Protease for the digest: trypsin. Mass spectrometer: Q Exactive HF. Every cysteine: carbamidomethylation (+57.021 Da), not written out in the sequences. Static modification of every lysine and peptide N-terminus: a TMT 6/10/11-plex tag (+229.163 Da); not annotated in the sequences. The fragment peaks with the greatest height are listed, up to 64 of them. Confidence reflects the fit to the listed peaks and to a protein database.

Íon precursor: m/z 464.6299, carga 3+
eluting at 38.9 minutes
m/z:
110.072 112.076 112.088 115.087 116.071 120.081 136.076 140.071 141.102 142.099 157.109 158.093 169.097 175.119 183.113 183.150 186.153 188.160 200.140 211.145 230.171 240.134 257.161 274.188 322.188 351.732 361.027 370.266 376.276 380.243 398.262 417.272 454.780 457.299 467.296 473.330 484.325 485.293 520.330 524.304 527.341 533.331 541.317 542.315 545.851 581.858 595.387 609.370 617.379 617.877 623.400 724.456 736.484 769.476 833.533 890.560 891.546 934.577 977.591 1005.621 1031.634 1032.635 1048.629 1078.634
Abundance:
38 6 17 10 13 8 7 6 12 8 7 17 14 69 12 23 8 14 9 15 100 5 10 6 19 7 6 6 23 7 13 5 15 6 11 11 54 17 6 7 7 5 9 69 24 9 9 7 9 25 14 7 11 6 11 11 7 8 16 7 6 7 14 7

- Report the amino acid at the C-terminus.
  Arginine, R.

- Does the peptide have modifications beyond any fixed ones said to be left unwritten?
  None to report.

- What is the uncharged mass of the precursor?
  Take the m/z, subtract 1.00728, multiply what remains by 3, and you get 1390.868 Da.

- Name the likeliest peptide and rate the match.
  PASGPIRPIVR (99%)

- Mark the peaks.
  cleaved tag (230.171), y(1) (175.119), b(4) (542.315), y(4) (484.325), int. PI-CO (183.150), Imm-R-NH3 (112.088), b(3) (485.293), y(1)-NH3 (158.093), y(9)-NH3 (977.591), int. PI (211.145), b(7)²⁺ (454.780), y(5)-NH3 (623.400), y(10)-NH3 (1048.629), b(2) (398.262), y(7)-NH3 (833.533), y(6)-NH3 (736.484), y(8)-NH3 (890.560), y(4)-NH3 (467.296), y(2)-NH3 (257.161), y(1)-H2O (157.109), b(4)-H2O (524.304), a(2) (370.266), a(3) (457.299), y(2) (274.188), y(7)-NH3²⁺ (417.272), y(10)²⁺ (533.331)

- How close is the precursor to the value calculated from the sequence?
  With a calculated m/z of 464.6277, the error comes to +4.8 ppm.

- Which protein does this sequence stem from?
  Large ribosomal subunit protein eL13 (Rpl13, P47963), residues 50 to 60.

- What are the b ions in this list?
  b2, b3, b4 and b7.